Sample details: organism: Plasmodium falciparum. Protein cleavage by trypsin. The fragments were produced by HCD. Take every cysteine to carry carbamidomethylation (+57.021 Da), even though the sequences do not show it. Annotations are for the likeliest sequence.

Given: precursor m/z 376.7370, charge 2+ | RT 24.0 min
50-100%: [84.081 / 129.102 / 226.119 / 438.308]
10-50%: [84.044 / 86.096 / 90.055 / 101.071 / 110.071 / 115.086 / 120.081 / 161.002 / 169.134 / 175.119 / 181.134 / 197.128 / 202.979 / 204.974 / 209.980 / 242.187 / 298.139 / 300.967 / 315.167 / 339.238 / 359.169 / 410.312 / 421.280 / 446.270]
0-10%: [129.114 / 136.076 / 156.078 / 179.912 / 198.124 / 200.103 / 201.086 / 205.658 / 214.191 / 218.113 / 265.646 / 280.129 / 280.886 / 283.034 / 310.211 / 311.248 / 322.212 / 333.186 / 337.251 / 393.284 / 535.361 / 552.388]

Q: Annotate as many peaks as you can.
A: 90.06: y1, 218.11: y2, 315.17: y3, 242.19: b2, 339.24: b3, 438.31: b4, 535.36: b5, 200.10: y2-H2O, 201.09: y2-NH3, 298.14: y3-NH3, 322.21: b3-NH3, 421.28: b4-NH3, 214.19: a2, 311.25: a3, 410.31: a4, 310.21: internal-IPV, 84.04: immonium Q-NH3, 84.08: immonium K-NH3, 86.10: immonium L/I, 101.07: immonium Q

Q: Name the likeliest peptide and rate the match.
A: KIPVPQA
Confidence in the match: secure

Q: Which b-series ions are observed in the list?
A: b2, b3, b4 and b5.

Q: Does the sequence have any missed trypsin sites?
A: Missed cleavages: 1; C-terminal to K1.

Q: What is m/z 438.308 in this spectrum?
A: m/z 438.308 is identified as b4, representing the first 4 residues (KIPV), charge 1+.